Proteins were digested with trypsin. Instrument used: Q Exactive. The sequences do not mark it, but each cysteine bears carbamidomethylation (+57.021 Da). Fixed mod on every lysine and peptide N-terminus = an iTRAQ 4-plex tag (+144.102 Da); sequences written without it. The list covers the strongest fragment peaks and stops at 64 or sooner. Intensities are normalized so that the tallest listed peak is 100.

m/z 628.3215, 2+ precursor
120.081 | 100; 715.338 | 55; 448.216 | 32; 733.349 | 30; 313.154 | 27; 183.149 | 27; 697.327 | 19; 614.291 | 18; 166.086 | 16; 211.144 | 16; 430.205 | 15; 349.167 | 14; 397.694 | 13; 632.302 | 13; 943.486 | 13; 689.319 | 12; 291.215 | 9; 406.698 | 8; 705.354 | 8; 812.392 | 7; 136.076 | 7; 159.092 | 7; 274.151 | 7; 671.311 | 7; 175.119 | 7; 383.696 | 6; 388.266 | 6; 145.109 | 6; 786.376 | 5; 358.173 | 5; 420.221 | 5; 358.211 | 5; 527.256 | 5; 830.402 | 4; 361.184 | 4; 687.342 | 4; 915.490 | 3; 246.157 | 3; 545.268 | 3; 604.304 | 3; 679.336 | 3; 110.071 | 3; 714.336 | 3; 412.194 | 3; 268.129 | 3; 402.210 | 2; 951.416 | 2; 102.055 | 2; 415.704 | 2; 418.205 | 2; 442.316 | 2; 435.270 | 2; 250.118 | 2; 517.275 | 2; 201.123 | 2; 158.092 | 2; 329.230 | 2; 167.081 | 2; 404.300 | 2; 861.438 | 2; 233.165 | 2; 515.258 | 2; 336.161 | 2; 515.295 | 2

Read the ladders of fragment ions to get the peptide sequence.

The precursor at m/z 628.3215 with charge 2+ has a neutral mass of 1254.628 Da.

Stepping through the b ions from the N-terminus, beginning from a proton (1.007):
b1 274.151: +273.144 = E with the terminal +144.10
b2 361.184: +87.033 = S
b3 448.216: +87.032 = S
b4 545.268: +97.052 = P
b5 632.302: +87.034 = S
b6 733.349: +101.047 = T
b7 830.402: +97.053 = P
b8 943.486: +113.084 = L/I
Beyond the last b ion, up to the whole peptide (MH+, less water): 294.14 = perhaps F + F

Together the steps give ESSPSTPL(294.14 Da), with each open stretch written as its mass. Leu and Ile weigh the same, so both are written L.

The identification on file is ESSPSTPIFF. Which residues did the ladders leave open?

294.14 Da is FF, whose residues add up to 294.137.
Whole peptide: calculated 1254.625 Da, measured 1254.628.

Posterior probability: 99%
Peak assignments: 102.06 E immonium | 120.08 F immonium | 145.11 tag ion | 166.09 y1 | 183.15 int PI-CO | 211.14 int PI | 246.16 a1 | 274.15 b1 | 313.15 y2 | 358.21 int PIF | 361.18 b2 | 420.22 a3 | 430.21 b3-H2O | 448.22 b3 | 517.28 a4 | 527.26 b4-H2O | 545.27 b4 | 604.30 a5 | 614.29 b5-H2O | 632.30 b5 | 705.35 a6 | 715.34 b6-H2O | 733.35 b6 | 812.39 b7-H2O | 830.40 b7 | 915.49 a8 | 943.49 b8